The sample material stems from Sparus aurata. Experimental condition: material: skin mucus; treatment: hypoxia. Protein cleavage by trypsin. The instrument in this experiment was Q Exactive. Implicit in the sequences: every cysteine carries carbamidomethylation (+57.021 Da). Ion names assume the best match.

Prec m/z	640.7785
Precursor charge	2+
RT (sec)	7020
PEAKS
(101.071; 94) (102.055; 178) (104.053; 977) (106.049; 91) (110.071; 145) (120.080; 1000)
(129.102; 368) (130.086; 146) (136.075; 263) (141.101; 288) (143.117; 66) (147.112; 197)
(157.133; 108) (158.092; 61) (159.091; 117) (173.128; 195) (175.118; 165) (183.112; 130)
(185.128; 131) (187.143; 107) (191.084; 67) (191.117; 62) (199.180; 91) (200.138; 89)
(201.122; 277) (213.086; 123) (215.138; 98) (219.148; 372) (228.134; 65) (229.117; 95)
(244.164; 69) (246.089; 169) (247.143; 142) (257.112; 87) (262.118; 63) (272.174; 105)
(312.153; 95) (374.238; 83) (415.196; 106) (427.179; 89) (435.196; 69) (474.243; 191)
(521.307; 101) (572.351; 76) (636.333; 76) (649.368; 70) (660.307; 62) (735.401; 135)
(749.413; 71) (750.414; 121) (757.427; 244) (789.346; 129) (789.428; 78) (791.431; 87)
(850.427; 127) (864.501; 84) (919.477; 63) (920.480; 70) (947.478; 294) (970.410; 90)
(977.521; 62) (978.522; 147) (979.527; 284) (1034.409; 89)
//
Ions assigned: 147.112: y1 | 1034.409: y8 | 247.143: b2 | 129.102: y1-18 | 130.086: y1-17 | 970.410: y8-64 | 415.196: b4-18 | 219.148: a2 | 102.055: imm. E | 104.053: imm. M | 120.080: imm. F | 136.075: imm. Y
Candidate sequences:
* VFADFEDYM[+15.9949]K [0.60]